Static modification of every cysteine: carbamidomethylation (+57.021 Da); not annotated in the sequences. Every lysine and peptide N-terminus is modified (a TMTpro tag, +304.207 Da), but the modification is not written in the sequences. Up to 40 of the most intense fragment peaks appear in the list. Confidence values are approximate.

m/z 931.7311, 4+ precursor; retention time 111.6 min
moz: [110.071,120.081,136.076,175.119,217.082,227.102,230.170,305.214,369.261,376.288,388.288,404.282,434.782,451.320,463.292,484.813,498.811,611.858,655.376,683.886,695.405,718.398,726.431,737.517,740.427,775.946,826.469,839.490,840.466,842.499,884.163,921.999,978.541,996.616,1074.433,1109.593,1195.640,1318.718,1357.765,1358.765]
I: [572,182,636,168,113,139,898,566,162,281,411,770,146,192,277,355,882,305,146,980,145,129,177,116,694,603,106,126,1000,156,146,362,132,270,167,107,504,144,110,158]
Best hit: KMGAPESGLAEYLFDKHTLGDSDNES
Confidence: confident, 99%
Mods: only the fixed ones | Molecular formula: C144[13C]21H258N34[15N]6O54S | Calculated monoisotopic mass: 3722.8919 Da | Matched intensity: 65% | Bonds covered: 14 of 25 | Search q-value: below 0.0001 | Source protein: Ferritin heavy chain (FTH1, P02794) | Taxon: Homo sapiens | Precursor neutral mass: 3722.895 Da | Residues the ladder does not order: P5-E6, F14-D15, H17-S26
Fragment matches: 110.071 is H immonium; 120.081 is F immonium; 136.076 is Y immonium; 217.082 is y2-H2O; 227.102 is internal PE; 305.214 is cleaved tag; 369.261 is b1 2+; 434.782 is b2 2+; 463.292 is b3 2+; 498.811 is b4 2+; 611.858 is b6 2+; 655.376 is b7 2+; 683.886 is b8 2+; 695.405 is internal FDK; 737.517 is b1; 740.427 is b9 2+; 775.946 is b10 2+; 840.466 is b11 2+; 884.163 is b16 3+; 921.999 is b12 2+; 978.541 is b13 2+; 996.616 is b4; 1074.433 is y10; 1109.593 is b15 2+

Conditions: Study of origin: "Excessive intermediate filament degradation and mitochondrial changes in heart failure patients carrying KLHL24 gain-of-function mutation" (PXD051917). Organism(s): Homo sapiens. Enzyme: trypsin. The measurements used Orbitrap Exploris 480 as the mass spectrometer and HCD for fragmentation.